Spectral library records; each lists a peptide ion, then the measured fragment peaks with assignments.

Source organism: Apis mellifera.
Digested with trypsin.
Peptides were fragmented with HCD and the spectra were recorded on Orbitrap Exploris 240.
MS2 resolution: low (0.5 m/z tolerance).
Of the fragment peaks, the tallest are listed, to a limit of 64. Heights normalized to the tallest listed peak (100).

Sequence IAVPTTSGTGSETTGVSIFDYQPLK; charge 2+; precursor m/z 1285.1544
• 147.2 = 13 = y1
• 157.3 = 9 = a2
• 171.2 = 10
• 181.2 = 15
• 183.3 = 14
• 185.2 = 45 = b2
• 199.2 = 13
• 211.2 = 13
• 238.2 = 6
• 239.3 = 6
• 260.3 = 9 = y2
• 264.3 = 11
• 282.2 = 28
• 284.3 = 9 = b3
• 292.2 = 6
• 300.2 = 11
• 339.3 = 12 = y3-H2O
• 351.2 = 8
• 357.3 = 100 = y3
• 358.3 = 9 = y3 M+1
• 369.3 = 14
• 387.2 = 8
• 408.3 = 7
• 426.2 = 8
• 463.3 = 6
• 467.4 = 14 = y4-H2O
• 468.4 = 25 = y4-NH3
• 485.4 = 11 = y4
• 509.4 = 6
• 527.3 = 14
• 545.4 = 8
• 554.3 = 7
• 566.3 = 6 = b6-NH3
• 584.3 = 7
• 602.4 = 8
• 648.4 = 37 = y5
• 649.4 = 8 = y5 M+1
• 671.4 = 6
• 763.5 = 19 = y6
• 764.4 = 8 = y6 M+1
• 782.4 = 7
• 800.5 = 6 = a9
• 910.6 = 28 = y7
• 911.6 = 8 = y7 M+1
• 1023.6 = 11 = y8
• 1024.7 = 5 = y8 M+1
• 1110.7 = 38 = y9
• 1111.6 = 13 = y9 M+1
• 1144.3 = 6
• 1176.6 = 8
• 1209.8 = 8 = y10
• 1266.8 = 23 = y11
• 1267.9 = 10 = y11 M+1
• 1367.8 = 17 = y12
• 1368.8 = 8 = y12 M+1
• 1468.9 = 18 = y13
• 1469.9 = 10 = y13 M+1
• 1598.0 = 9 = y14
• 1685.0 = 7 = y15
• 1742.0 = 16 = y16
• 1743.0 = 9 = y16 M+1
• 1900.1 = 9 = y18
• 1901.1 = 6 = y18 M+1
• 1987.1 = 8 = y19
How sure: 99%